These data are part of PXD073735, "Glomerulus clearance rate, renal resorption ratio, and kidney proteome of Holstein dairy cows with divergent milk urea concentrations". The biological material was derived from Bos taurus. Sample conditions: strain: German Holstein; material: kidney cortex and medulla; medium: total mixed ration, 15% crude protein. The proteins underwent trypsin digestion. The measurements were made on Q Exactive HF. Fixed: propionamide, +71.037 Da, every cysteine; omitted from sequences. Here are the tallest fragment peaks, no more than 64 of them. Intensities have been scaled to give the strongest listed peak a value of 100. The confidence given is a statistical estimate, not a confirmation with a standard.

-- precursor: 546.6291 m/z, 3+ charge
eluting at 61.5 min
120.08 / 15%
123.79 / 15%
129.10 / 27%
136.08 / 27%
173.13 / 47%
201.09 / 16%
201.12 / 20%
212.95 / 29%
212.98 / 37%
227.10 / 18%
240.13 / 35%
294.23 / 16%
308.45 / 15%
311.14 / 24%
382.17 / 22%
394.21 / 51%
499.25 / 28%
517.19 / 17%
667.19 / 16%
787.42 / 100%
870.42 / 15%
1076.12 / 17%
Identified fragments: {"787.42": "y7", "394.21": "y7^2+", "201.09": "b2", "499.25": "b5", "129.10": "y1-18", "311.14": "b3-18", "382.17": "b4-18", "240.13": "int. PAA"}
Possible identities:
#1 EAQAVPAALPELEATK - low
Precursor neutral mass: 1636.865 Da